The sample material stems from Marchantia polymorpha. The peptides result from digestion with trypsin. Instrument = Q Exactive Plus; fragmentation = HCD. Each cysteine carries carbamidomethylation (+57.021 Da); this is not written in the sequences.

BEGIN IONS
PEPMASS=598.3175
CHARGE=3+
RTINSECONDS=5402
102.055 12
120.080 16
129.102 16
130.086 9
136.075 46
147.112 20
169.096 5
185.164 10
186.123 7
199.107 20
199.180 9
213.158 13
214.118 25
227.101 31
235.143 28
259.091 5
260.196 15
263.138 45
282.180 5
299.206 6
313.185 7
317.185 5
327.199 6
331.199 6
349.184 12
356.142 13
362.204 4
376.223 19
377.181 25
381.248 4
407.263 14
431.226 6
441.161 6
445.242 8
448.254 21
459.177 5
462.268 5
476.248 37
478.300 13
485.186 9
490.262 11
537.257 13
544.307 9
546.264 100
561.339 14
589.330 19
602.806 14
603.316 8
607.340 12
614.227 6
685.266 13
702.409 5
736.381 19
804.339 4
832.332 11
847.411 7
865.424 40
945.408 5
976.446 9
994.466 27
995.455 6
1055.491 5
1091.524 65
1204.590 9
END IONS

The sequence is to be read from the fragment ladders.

Precursor m/z 598.3175, charge 3+, neutral mass 1791.931 Da.

Starting from water plus a proton (19.018), the y series reads from the C-terminus:
y1 147.112: +128.094 = K
y2 260.196: +113.084 = L/I
y3 407.263: +147.067 = F
y4 478.300: +71.037 = A
y5 607.340: +129.040 = E
y6 736.381: +129.041 = E
y7 865.424: +129.043 = E
y8 994.466: +129.042 = E
y9 1091.524: +97.058 = P
y10 1204.590: +113.066 = L/I
Final y -> MH+: 588.35 = a gap, left open

b series from the N-terminal end, starting value H+ (1.007):
b? 214.118: +213.111 = tentatively G + R, or N + V, order unknown
b? 377.181: +163.063 = Y
b? 476.248: +99.067 = V
b? 589.330: +113.082 = L/I
b? 702.409: +113.079 = L/I

The steps fix <gap 213.111>YVLLPEEEEAFLK, where a mass stands for residues that they leave open. L is written for L/I.

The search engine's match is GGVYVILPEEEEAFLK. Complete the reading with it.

GGV accounts for the 213.111 gap (calc. 213.111).
Peptide mass: 1791.929 Da (calculated).

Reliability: high
Assignments: imm(E) = 102.055, imm(F) = 120.080, y1-H2O+ = 129.102, y1-NH3+ = 130.086, imm(Y) = 136.075, y1+ = 147.112, internal-VI-CO = 185.164, a3+ = 186.123, internal-PE-CO = 199.107, internal-VI = 213.158, b3+ = 214.118, internal-PE = 227.101, internal-VY-CO = 235.143, internal-EE = 259.091, y2+ = 260.196, internal-VY = 263.138, a4+ = 349.184, internal-PEE = 356.142, internal-VYV = 362.204, internal-YVI = 376.223, b4+ = 377.181, y3+ = 407.263, a5+ = 448.254, b5+ = 476.248, y4+ = 478.300, internal-PEEE = 485.186, y9-H2O++ = 537.257, y9++ = 546.264, a6+ = 561.339, b6+ = 589.330, y10++ = 602.806, y5+ = 607.340, internal-PEEEE = 614.227, internal-PEEEEA = 685.266, b7+ = 702.409, y6+ = 736.381, y7-H2O+ = 847.411, y7+ = 865.424, y8-H2O+ = 976.446, y8+ = 994.466, y9+ = 1091.524, y10+ = 1204.590